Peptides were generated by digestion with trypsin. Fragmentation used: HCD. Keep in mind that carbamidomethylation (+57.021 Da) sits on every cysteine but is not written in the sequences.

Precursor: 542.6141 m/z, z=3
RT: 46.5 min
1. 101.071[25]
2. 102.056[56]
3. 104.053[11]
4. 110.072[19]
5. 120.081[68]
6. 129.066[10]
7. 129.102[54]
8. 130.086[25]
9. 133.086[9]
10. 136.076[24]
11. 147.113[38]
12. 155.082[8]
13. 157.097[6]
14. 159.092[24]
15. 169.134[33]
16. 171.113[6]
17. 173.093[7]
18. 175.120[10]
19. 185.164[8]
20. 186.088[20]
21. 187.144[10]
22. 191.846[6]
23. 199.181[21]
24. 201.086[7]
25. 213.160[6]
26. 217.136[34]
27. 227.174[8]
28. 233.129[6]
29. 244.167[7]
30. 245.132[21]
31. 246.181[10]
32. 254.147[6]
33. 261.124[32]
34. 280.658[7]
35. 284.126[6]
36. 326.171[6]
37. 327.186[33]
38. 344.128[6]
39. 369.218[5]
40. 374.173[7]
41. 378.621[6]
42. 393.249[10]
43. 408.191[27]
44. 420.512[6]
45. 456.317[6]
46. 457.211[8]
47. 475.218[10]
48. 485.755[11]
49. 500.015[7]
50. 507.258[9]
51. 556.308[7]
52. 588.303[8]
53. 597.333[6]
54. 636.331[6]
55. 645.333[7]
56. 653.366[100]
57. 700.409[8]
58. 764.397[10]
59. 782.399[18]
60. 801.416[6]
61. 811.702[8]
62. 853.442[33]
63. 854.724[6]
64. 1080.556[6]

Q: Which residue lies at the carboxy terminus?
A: K (lysine).

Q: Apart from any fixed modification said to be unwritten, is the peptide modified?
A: No, none.

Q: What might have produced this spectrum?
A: LMETLGQAEPYFVK
Probability correct: 99%

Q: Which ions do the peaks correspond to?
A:
101.071,Imm-Q
102.056,Imm-E
104.053,Imm-M
120.081,Imm-F
129.102,y1-H2O
130.086,y1-NH3
136.076,Imm-Y
147.113,y1
171.113,int(LG)
173.093,int(AE-CO)
186.088,int(GQ)
201.086,int(AE)
217.136,a2
233.129,int(PY-CO)
245.132,b2
246.181,y2
261.124,int(PY)
327.186,y5^2
374.173,b3
393.249,y3
408.191,int(PYF)
457.211,b4-H2O
475.218,b4
507.258,int(PYFV)
556.308,y4
588.303,b5
636.331,y5-NH3
645.333,b6
653.366,y5
764.397,y6-H2O
782.399,y6
853.442,y7

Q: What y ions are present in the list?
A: y1, y2, y3, y4, y5, y6 and y7.

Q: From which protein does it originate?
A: Unconventional myosin-IXa (MYO9A, B2RTY4), residues 901 to 914.

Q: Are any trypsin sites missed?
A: No, none.

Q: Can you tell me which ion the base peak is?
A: Identity of m/z 653.366: y5 - the last 5 residues (PYFVK), charge 1+.